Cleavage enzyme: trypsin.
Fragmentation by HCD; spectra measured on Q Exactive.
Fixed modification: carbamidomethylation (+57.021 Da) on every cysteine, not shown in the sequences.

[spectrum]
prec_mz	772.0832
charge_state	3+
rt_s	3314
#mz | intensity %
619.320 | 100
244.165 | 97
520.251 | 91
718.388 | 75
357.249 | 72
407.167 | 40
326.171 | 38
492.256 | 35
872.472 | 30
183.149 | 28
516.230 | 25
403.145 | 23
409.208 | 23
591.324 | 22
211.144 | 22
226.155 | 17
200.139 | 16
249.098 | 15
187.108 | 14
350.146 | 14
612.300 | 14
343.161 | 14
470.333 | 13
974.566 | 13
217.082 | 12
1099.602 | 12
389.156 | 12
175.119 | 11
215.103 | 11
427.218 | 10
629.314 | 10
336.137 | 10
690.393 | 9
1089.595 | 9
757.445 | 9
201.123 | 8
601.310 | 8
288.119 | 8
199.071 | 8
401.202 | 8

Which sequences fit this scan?
(-17.03)-QHTGLVVPLDTANIDTDAIIPK (prob. 99%)

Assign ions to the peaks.
  619.320 b6
  244.165 y2
  520.251 b5
  718.388 b7
  357.249 y3
  407.167 b4
  326.171 internal PLD
  492.256 a5
  872.472 y8
  183.149 internal PL-CO
  403.145 internal DTDA
  591.324 a6
  211.144 internal PL
  226.155 y2-H2O
  249.098 b2
  350.146 b3
  612.300 internal PLDTAN
  343.161 internal NID
  470.333 y4
  217.082 internal DT
  1099.602 y10
  389.156 b4-H2O
  427.218 internal PLDT
  690.393 a7
  757.445 y7
  601.310 b6-H2O
  288.119 internal DTA
  199.071 internal DT-H2O
  401.202 internal LDTA

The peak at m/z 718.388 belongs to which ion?
m/z 718.388: b7, the first 7 residues (QHTGLVV), charge 1+.

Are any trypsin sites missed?
None present.